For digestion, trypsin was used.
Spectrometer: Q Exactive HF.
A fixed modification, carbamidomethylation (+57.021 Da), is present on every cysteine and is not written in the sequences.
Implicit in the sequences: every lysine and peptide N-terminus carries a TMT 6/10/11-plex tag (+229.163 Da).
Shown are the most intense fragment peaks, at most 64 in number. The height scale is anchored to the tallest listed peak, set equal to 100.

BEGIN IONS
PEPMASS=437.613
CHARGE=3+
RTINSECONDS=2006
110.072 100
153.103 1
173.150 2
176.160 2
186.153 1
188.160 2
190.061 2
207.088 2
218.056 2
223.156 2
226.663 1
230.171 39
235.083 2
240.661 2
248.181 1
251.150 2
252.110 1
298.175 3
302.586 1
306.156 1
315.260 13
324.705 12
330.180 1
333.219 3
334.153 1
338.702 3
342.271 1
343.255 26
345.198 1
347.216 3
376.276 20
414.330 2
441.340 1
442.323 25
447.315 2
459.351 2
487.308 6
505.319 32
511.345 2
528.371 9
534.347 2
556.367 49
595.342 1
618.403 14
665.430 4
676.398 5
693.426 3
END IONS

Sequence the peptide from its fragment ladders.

The precursor's neutral mass is 1309.817 Da, given m/z 437.613 and charge 3+.

Stepping through the y ions from the C-terminus, beginning from water plus a proton (19.018):
y1 376.276: +357.258 = K(+229.16)
y2 505.319: +129.043 = E
y3 618.403: +113.084 = L/I
Mass difference, last y ion to MH+: 692.42 = an open gap

b ladder, read from the N-terminal end, beginning with a proton (1.007):
b1 343.255: +342.248 = L/I with the terminal +229.16
b2 442.323: +99.068 = V
b3 556.367: +114.044 = N
b4 693.426: +137.059 = H
How far from the last b ion to MH+ minus water? 599.39 = an open gap

IVNHLEK is the matched peptide, and its calculated mass is 1309.812 Da. The ladders do not distinguish L from I.

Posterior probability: 0.99
Peaks accounted for:
| m/z | ion |
|---|---|
| 110.072 | imm(H) |
| 223.156 | int(HL-CO) |
| 230.171 | intact tag |
| 251.150 | int(HL) |
| 252.110 | int(NH) |
| 315.260 | a1 |
| 338.702 | b4-NH3++ |
| 343.255 | b1 |
| 347.216 | b4++ |
| 376.276 | y1 |
| 414.330 | a2 |
| 442.323 | b2 |
| 487.308 | y2-H2O |
| 505.319 | y2 |
| 528.371 | a3 |
| 556.367 | b3 |
| 618.403 | y3 |
| 665.430 | a4 |
| 676.398 | b4-NH3 |
| 693.426 | b4 |